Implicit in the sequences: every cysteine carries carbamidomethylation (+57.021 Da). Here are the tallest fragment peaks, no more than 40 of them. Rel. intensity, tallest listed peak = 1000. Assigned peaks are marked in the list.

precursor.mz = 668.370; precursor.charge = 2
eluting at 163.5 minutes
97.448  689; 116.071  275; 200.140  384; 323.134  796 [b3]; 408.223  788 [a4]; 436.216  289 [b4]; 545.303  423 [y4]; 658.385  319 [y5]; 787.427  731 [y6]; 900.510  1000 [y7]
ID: (-17.03)-QPNILEILQER, 99%
Calculated mass: 1334.7194 Da | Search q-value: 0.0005 | From protein: E3 ubiquitin-protein ligase HECW2 (Hecw2, Q6I6G8) | Location: 1097-1107 | Species: Mus musculus | Order not fixed by the main ion series: Q1-N3, L8-R11

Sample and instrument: Source species: Mus musculus. Sample conditions: material: whole brain lysate immunoprecipitate; treatment: control IgG IP; extract: gel plug in-gel tryptic digest. Cleaved with trypsin. Run on Q Exactive Plus.